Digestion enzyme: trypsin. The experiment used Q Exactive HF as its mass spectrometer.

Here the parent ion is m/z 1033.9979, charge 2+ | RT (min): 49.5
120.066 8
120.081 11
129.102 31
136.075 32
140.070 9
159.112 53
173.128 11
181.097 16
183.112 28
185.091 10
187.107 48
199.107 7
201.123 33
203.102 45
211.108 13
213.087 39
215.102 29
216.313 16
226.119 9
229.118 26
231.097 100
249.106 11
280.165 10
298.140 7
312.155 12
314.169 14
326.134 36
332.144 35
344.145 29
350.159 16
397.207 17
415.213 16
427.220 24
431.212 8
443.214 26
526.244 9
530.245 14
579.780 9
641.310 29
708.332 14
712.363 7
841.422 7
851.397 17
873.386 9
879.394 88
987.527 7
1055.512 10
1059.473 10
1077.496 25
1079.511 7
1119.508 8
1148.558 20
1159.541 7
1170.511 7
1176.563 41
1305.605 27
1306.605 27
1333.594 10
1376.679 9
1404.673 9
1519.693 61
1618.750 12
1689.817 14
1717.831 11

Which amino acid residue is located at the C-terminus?
Threonine, symbol T.

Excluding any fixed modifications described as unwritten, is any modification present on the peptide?
No reportable modification.

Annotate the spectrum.
120.066 -> y1; 136.075 -> Y immonium; 159.112 -> a2; 173.128 -> int TV-CO; 181.097 -> int PT-H2O; 183.112 -> int TV-H2O; 187.107 -> b2; 199.107 -> int PT; 201.123 -> int TV; 211.108 -> int VE-H2O; 215.102 -> int VD; 229.118 -> int VE; 231.097 -> y2-H2O; 249.106 -> y2; 314.169 -> int VDV; 326.134 -> int EVD-H2O; 332.144 -> y3-H2O; 344.145 -> int EVD; 350.159 -> y3; 427.220 -> int PTVE; 431.212 -> y4-H2O; 443.214 -> int VEVD; 530.245 -> b10-H2O++; 579.780 -> b11-H2O++; 641.310 -> int PTVEVD; 708.332 -> b6; 851.397 -> a8; 879.394 -> b8; 1059.473 -> b10-H2O; 1077.496 -> b10; 1159.541 -> b11-NH3; 1176.563 -> b11; 1305.605 -> b12; 1306.605 -> b12 iso1; 1376.679 -> a13; 1404.673 -> b13; 1519.693 -> b14; 1618.750 -> b15; 1717.831 -> b16

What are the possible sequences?
SVYDSRGNPTVEVDVVTET
Estimated confidence: confident

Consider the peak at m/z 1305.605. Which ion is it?
It is b12 at m/z 1305.605: the first 12 residues (SVYDSRGNPTVE), charge 1+.

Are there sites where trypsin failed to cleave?
1 missed: after R6.

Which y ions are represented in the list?
y1, y2 and y3.

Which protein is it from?
Enolase (enoA, Q96X30, Aspergillus fumigatus), residues 10 to 28; the same sequence is also encoded elsewhere (other genes: 5).